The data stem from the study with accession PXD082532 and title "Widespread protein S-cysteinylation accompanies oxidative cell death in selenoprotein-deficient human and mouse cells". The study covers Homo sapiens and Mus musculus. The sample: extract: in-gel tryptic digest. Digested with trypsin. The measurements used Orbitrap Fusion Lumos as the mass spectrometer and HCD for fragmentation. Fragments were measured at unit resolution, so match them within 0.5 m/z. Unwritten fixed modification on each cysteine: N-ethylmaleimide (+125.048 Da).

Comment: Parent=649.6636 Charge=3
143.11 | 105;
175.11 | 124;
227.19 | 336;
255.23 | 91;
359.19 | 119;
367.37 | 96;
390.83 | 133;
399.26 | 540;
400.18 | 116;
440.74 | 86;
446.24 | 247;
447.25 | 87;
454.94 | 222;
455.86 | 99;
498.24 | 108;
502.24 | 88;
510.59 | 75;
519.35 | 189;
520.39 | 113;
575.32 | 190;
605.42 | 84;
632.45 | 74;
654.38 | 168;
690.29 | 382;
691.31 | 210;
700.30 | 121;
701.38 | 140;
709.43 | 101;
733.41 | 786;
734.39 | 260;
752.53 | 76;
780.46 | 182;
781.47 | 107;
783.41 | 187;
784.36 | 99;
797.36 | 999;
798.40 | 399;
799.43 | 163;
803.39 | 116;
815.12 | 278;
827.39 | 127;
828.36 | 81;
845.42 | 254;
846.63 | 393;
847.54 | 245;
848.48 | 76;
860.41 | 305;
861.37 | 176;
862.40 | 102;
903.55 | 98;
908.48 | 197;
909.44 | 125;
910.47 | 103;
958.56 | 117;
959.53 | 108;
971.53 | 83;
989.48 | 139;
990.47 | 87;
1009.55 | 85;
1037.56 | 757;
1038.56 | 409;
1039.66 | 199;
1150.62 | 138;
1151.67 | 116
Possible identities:
1. [Acetyl]-VLSRPNAQELPSM[Oxidation]YQR [80%]
Observed mass: 1945.969 Da
What each peak is: y1 (175.11); y5 (700.30); y6 (797.36); y6++ (399.26); y7 (910.47); y13++ (803.39); y14++ (846.63); y15++ (903.55); b2 (255.23); b4 (498.24); b6 (709.43); b7 (780.46); b7++ (390.83); b8 (908.48); b8++ (454.94); b9 (1037.56); b9++ (519.35); b10 (1150.62); a2 (227.19); a7 (752.53); b7 isotope (781.47); y6 isotope (798.40); b8 isotope (909.44); b9 isotope (1038.56); b10 isotope (1151.67)